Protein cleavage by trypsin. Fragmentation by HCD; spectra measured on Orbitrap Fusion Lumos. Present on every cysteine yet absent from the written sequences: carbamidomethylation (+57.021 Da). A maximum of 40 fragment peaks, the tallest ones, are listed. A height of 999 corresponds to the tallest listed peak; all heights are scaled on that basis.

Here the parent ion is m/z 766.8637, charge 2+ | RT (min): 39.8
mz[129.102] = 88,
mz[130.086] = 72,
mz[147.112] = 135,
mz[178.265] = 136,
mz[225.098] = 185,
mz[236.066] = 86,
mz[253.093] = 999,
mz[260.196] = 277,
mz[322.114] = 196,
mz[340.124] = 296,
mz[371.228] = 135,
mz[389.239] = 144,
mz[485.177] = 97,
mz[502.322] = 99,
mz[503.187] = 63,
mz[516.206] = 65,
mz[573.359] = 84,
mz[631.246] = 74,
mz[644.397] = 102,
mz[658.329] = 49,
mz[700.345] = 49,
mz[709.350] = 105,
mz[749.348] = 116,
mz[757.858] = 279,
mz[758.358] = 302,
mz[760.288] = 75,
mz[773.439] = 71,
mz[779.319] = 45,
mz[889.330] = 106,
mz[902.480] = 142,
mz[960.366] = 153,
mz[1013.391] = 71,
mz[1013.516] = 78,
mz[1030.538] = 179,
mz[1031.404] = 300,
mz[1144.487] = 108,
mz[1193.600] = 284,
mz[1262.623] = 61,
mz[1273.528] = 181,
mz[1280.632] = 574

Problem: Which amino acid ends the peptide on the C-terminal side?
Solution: K, lysine.

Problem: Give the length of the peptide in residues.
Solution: 13 amino acid residues.

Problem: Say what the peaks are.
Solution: y1 +K 147.112; y2 +L 260.196; y3 +E 389.239; y4 +I 502.322; y5 +A 573.359; y6 +A 644.397; y7 +E 773.439; y8 +E 902.480; y9 +Q 1030.538; y10 +Y 1193.600; y11 +S 1280.632; y12++ +H 709.350; b2 +DH 253.093; b3 +S 340.124; b4 +Y 503.187; b5 +Q 631.246; b6 +E 760.288; b7 +E 889.330; b8 +A 960.366; b9 +A 1031.404; b9++ 516.206; b10 +I 1144.487; b11 +E 1273.528; y1-H2O 129.102; y1-NH3 130.086; y3-H2O 371.228; y9-NH3 1013.516; y11-H2O 1262.623; y12-H2O++ 700.345; b3-H2O 322.114; b4-H2O 485.177; b9-H2O 1013.391; a2 225.098; parent-H2O++ 757.858; parent-H2O++ 13C 758.358

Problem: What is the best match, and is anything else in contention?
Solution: DHSYQEEAAIELK
Confidence: 0.99
Also possible: none

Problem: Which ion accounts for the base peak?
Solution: Ion: b2. m/z: 253.093. Corresponds to the first 2 residues (DH), charge 1+.